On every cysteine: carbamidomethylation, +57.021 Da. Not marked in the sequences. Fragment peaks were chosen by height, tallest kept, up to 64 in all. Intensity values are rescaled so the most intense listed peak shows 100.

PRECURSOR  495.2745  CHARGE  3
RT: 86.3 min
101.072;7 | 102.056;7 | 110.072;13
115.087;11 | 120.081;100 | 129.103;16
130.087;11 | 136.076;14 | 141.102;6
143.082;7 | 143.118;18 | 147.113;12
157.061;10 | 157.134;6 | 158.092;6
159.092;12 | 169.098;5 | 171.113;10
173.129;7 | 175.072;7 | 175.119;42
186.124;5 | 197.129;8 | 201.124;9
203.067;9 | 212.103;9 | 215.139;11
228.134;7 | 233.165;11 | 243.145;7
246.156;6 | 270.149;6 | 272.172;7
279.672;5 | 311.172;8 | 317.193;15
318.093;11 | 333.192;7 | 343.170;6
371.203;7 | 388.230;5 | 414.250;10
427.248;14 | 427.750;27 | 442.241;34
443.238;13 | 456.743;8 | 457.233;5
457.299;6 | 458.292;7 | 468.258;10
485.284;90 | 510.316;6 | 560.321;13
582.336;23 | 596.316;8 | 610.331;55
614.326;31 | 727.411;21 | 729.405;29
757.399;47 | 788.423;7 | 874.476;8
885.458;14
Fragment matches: 175.119: y_1+; 388.230: y_3+; 485.284: y_4+; 243.145: y_4++; 614.326: y_5+; 727.411: y_6+; 874.476: y_7+; 443.238: y_12+++; 343.170: b_3+; 442.241: b_4+; 270.149: b_5++; 610.331: b_6+; 757.399: b_7+; 158.092: y_1-NH3+; 371.203: y_3-NH3+; 468.258: y_4-NH3+; 596.316: y_5-H2O+; 582.336: a_6+; 729.405: a_7+; 141.102: int. PA-CO; 143.118: int. AV-CO; 169.098: int. PA; 171.113: int. AV; 197.129: int. VP; 212.103: int. PN; 311.172: int. PNV; 102.056: imm(E); 120.081: imm(F)
Matches:
#1 RDAVPAFIEPNVR (very strong)
Mods: none
Molecular formula: C66H106N20O19
Calculated mass: 1482.7943 Da
Precursor mass error: +5.0 ppm
Explained intensity: 64%
Bonds covered: 10 of 12
Protein match: Sideroflexin-4 (SFXN4, Q6P4A7)
Protein positions: 18-30
Stretches of unproven order: D2-A3, N11-V12

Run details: Source organism: Homo sapiens. Recorded for this sample: method: Q Exactive, LC-MS/MS. The proteins underwent trypsin digestion. Acquired with HCD fragmentation.